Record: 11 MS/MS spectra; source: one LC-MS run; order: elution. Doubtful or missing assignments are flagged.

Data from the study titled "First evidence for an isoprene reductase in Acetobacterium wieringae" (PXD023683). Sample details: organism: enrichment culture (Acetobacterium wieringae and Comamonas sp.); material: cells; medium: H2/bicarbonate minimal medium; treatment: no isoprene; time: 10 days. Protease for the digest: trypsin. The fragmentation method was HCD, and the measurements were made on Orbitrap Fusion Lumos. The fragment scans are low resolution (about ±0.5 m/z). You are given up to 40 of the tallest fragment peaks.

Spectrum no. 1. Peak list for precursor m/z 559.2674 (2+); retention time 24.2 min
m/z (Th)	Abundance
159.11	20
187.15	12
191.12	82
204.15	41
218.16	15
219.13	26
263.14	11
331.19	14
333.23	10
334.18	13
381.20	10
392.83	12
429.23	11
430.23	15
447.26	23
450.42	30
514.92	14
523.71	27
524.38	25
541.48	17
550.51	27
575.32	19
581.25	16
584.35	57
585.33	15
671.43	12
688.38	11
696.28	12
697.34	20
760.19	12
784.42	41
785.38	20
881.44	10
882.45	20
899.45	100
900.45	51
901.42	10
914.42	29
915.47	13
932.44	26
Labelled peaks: 204.15 is y2 +GK, 447.26 is y4 +QD, 584.35 is y5 +H, 697.34 is y6 +L, 784.42 is y7 +S, 392.83 is y7 2+, 899.45 is y8 +D, 450.42 is y8 2+, 523.71 is y9 2+ +F, 219.13 is b2 +AF, 334.18 is b3 +D, 671.43 is b6 +SLH, 914.42 is b8 +QD, 187.15 is y2-NH3, 429.23 is y4-H2O, 430.23 is y4-NH3, 881.44 is y8-H2O, 882.45 is y8-NH3, 191.12 is a2, 550.51 is parent-H2O 2+, 585.33 is y5 iso1, 785.38 is y7 iso1, 900.45 is y8 iso1, 915.47 is b8 iso1
ID: AFDSLHQDGK
Estimated probability: 99%

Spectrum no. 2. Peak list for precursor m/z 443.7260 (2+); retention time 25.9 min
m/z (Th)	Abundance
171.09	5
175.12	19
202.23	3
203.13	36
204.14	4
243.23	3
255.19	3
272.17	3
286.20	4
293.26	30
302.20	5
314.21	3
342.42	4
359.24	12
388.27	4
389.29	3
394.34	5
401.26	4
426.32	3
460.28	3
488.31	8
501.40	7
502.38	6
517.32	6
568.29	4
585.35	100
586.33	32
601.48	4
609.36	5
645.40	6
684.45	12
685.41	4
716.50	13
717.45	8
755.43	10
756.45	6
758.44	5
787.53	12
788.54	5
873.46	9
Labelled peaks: 272.17 is y2 +PR, 359.24 is y3 +S, 488.31 is y4 +E, 585.35 is y5 +P, 293.26 is y5 2+, 684.45 is y6 +V, 755.43 is y7 +A, 203.13 is b2 +MA, 302.20 is b3 +V, 255.19 is y2-NH3, 568.29 is y5-NH3, 175.12 is y1 or a2, 586.33 is y5 iso1, 685.41 is y6 iso1, 756.45 is y7 iso1
ID: MAVPESPR
Estimated probability: 99%

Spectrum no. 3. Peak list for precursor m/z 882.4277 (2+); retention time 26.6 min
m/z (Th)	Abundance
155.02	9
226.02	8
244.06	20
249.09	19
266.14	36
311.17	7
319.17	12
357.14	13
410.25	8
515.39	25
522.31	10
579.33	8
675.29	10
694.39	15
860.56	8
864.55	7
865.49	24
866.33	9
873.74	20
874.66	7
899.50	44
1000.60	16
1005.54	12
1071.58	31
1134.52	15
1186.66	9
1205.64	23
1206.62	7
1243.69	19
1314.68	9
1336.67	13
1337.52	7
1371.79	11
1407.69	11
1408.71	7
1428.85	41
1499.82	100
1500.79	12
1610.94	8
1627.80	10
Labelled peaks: 675.29 is y6, 1005.54 is y9 +TTK, 1134.52 is y10 +E, 1205.64 is y11 +A, 1336.67 is y12 +M, 1407.69 is y13 +A, 244.06 is b2 +EN, 357.14 is b3 +I, 860.56 is b8, 226.02 is b2-H2O, 410.25 is b4-H2O, 1071.58 is b10-H2O, 873.74 is parent-H2O 2+, 1206.62 is y11 iso1, 1337.52 is y12 iso1, 1408.71 is y13 iso1
ID: ENIAMAETTKAEEAQK
Estimated probability: 99%

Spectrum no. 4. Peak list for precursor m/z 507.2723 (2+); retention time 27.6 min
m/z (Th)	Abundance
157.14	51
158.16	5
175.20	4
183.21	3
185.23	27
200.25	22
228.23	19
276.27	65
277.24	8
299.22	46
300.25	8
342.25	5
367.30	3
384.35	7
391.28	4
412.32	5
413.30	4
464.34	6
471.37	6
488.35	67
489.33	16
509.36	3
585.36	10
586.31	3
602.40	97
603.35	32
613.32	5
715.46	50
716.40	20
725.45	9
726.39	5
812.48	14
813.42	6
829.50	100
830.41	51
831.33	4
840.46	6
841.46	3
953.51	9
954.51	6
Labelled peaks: 175.20 is y1 +R, 276.27 is y2 +T, 391.28 is y3 +D, 488.35 is y4 +P, 602.40 is y5 +N, 715.46 is y6 +I, 829.50 is y7 +N, 185.23 is b2 +AL, 299.22 is b3 +N, 412.32 is b4 +I, 471.37 is y4-NH3, 585.36 is y5-NH3, 812.48 is y7-NH3, 509.36 is b5-NH3, 157.14 is a2, 384.35 is a4, 489.33 is y4 iso1, 586.31 is y5-NH3 iso1, 603.35 is y5 iso1, 716.40 is y6 iso1, 813.42 is y7-NH3 iso1, 830.41 is y7 iso1
ID: ALNINPDTR
Estimated probability: 99%

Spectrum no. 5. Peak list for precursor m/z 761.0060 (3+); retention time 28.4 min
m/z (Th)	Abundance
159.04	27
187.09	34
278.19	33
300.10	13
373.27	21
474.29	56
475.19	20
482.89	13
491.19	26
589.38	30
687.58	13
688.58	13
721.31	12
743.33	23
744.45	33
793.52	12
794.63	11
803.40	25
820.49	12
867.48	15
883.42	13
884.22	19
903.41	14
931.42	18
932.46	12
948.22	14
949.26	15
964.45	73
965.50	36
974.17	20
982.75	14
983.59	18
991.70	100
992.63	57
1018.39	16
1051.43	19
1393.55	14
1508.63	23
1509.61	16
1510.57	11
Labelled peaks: 278.19 is y2 +MK, 474.29 is y4 +PV, 589.38 is y5 +D, 867.48 is y7 +YD, 964.45 is y8 +P, 482.89 is y8 2+, 1051.43 is y9 +S, 883.42 is y15 2+, 948.22 is y16 2+ +E, 991.70 is y17 2+ +S, 187.09 is b2 +DA, 300.10 is b3 +I, 159.04 is a2, 475.19 is y4 iso1, 965.50 is y8 iso1
ID: DAISESDRNNQSPYDDPVMK
Estimated probability: 99%

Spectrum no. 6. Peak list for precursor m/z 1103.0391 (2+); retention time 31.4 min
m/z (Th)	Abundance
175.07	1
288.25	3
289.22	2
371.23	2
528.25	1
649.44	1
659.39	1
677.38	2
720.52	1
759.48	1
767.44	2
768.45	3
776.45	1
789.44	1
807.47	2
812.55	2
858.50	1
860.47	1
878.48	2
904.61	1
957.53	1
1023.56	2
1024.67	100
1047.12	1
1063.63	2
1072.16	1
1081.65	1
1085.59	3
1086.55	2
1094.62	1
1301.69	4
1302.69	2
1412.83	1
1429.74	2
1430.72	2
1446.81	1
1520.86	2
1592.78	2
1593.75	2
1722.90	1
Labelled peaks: 677.38 is y7, 1301.69 is y12, 1063.63 is y10-H2O, 759.48 is b6-NH3, 1302.69 is y12 iso1
ID: IKELEYQGYQFEGAESSVK
Estimated probability: 90%

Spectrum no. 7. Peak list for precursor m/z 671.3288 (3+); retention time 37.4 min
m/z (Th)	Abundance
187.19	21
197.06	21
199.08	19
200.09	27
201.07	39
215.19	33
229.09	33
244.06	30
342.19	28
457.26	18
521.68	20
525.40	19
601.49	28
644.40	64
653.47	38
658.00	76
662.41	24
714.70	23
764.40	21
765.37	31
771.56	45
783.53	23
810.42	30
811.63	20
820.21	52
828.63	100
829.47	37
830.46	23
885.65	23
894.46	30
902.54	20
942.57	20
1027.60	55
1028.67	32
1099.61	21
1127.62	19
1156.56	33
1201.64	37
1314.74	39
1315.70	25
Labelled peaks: 810.42 is y7, 1201.64 is y10 +DFE, 601.49 is y10 2+, 1314.74 is y11 +L, 658.00 is y11 2+, 771.56 is y13 2+ +NI, 828.63 is y14 2+ +N, 942.57 is y16 2+ +DI, 244.06 is b3 +GAD, 783.53 is a8, 714.70 is y12 2+ or b13-H2O 2+, 1315.70 is y11 iso1
ID: GADINNILDFEKDYASAR
Estimated probability: 90%

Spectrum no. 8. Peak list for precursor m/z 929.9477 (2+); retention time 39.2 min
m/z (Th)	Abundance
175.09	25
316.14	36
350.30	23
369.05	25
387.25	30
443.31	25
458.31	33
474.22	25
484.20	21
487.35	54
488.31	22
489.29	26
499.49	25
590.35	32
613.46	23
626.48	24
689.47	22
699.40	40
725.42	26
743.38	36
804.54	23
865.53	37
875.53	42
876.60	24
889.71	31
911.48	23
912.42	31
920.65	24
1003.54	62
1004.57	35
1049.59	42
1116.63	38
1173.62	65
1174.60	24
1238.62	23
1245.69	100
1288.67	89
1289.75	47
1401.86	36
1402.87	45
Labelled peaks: 175.09 is y1 +R, 489.29 is y3 +QW, 590.35 is y4 +T, 689.47 is y5 +V, 804.54 is y6 +D, 875.53 is y7 +A, 1003.54 is y8 +Q, 1116.63 is y9 +L, 1173.62 is y10 +G, 1288.67 is y11 +D, 1401.86 is y12 +L, 316.14 is b3 +DAE, 387.25 is b4 +A, 458.31 is b5 +A, 743.38 is b8 +LDG, 369.05 is b4-H2O, 725.42 is b8-H2O, 876.60 is y7 iso1, 1004.57 is y8 iso1, 1174.60 is y10 iso1, 1289.75 is y11 iso1
ID: DAEAALDGLQADVTQWR
Estimated probability: 99%

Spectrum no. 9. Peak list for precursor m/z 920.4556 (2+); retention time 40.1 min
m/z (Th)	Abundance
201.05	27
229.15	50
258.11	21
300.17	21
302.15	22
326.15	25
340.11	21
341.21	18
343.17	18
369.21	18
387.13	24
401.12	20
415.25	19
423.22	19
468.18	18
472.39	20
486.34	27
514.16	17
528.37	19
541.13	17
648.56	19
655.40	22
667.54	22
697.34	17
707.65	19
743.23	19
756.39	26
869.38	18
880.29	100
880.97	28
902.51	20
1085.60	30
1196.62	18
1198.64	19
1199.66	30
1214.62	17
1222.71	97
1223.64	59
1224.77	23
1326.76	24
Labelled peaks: 423.22 is y3 +FEK, 655.40 is y5 +MT, 756.39 is y6 +T, 869.38 is y7 +I, 1085.60 is y9 +DT, 1326.76 is y11 +LQ, 229.15 is b2 +ID, 415.25 is b4 +GE, 1196.62 is y10-NH3, 201.05 is a2, 486.34 is a5, 258.11 is a3 or y2-H2O
ID: IDGEVLQDTITMTFEK
Estimated probability: 99%

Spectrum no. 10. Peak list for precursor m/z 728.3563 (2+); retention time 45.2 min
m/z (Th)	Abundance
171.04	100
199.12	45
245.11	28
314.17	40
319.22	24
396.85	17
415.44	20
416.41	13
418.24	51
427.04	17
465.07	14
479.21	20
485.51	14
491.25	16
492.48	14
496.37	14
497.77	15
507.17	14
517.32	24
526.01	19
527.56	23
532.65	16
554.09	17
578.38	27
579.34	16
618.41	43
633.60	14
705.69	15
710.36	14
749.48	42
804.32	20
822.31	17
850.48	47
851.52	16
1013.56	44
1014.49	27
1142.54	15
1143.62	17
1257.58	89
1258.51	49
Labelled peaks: 319.22 is y3 +DGK, 418.24 is y4 +V, 517.32 is y5 +V, 618.41 is y6 +T, 749.48 is y7 +M, 850.48 is y8 +T, 1013.56 is y9 +Y, 1142.54 is y10 +E, 1257.58 is y11 +D, 199.12 is b2 +VV, 314.17 is b3 +D, 171.04 is a2, 578.38 is a5, 851.52 is y8 iso1, 1014.49 is y9 iso1, 1258.51 is y11 iso1
ID: VVDEYTMTVVDGK
Estimated probability: 99%

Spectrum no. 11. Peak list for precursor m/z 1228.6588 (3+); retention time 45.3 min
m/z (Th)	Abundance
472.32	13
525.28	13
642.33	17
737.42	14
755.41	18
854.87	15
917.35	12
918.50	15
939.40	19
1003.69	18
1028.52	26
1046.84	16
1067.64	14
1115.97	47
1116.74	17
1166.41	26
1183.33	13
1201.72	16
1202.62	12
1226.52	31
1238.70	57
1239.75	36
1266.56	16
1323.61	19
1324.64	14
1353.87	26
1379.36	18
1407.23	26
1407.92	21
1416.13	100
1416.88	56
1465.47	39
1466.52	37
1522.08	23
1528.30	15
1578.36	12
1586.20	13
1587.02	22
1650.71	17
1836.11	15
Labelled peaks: 1028.52 is y9, 1238.70 is y11 +PI, 1836.11 is y16, 918.50 is y16 2+, 1115.97 is y20 2+, 1201.72 is y22 2+ +AT, 1266.56 is y23 2+ +E, 1323.61 is y24 2+ +N, 1416.13 is y26 2+ +GQ, 1465.47 is y27 2+ +V, 1522.08 is y28 2+ +L, 1586.20 is y30 2+ +GA, 1650.71 is y31 2+ +E, 642.33 is b7, 755.41 is b8 +L, 737.42 is b8-H2O, 1166.41 is y21 2+ or b23 2+, 1353.87 is y12 or b14, 1407.23 is y26-NH3 2+ or y26-H2O 2+, 1239.75 is y11 iso1
ID: ALVTEGALVGQNEATPLAIIQQLDPIHADLTQSTR
Estimated probability: 45%
Other candidates: ALVTEGALVGQNEATPLALIQQLDPIHADLTQSTR, probability 45%